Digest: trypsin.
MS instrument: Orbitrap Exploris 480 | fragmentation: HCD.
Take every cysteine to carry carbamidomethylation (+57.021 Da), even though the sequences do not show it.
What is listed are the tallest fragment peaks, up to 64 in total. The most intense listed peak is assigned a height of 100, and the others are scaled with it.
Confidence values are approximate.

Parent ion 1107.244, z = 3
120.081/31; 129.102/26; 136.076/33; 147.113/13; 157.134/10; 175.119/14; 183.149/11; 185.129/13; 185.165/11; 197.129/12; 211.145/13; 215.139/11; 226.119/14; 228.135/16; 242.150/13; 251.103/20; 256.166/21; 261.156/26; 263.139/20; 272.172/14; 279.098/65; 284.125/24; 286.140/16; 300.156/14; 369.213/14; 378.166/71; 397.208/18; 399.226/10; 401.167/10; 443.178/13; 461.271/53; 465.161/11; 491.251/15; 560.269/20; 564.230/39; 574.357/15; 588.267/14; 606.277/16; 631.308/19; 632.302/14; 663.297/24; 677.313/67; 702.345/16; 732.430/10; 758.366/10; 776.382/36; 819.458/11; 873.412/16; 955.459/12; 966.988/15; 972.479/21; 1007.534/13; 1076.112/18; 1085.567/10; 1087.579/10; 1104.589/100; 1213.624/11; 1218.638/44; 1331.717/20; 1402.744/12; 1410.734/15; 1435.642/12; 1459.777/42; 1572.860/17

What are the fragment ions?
[(147.113, "y1"), (261.156, "y2"), (461.271, "y4"), (574.357, "y5"), (732.430, "y7"), (819.458, "y8"), (1007.534, "y10"), (1104.589, "y11"), (1218.638, "y12"), (1331.717, "y13"), (1402.744, "y14"), (1459.777, "y15"), (1572.860, "y16"), (279.098, "b2"), (378.166, "b3"), (491.251, "b4"), (606.277, "b5"), (677.313, "b6"), (776.382, "b7"), (129.102, "y1-H2O"), (588.267, "b5-H2O"), (758.366, "b7-H2O"), (251.103, "a2"), (157.134, "internal AI-CO"), (185.129, "internal AI"), (197.129, "internal VP"), (215.139, "internal IT"), (228.135, "internal LN"), (242.150, "internal LGA"), (263.139, "internal YV"), (284.125, "internal PDA"), (286.140, "internal DAV"), (300.156, "internal IDA"), (397.208, "internal PDAI"), (399.226, "internal VIDA"), (560.269, "internal PDAIY"), (631.308, "internal PDAIYA"), (136.076, "Y immonium")]

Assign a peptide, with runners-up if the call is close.
DYVIDAVPDAIYAANGVLGALNPSTSSAITVNK
Reliability: 99%

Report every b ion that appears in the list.
b2, b3, b4, b5, b6 and b7.

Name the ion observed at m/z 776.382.
The ion b7 gives the peak at m/z 776.382; it corresponds to the first 7 residues (DYVIDAV), charge 1+.

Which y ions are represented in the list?
y1, y2, y4, y5, y7, y8, y10, y11, y12, y13, y14, y15 and y16.

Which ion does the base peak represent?
m/z 1104.589 = y11; the last 11 residues (PSTSSAITVNK), charge 1+.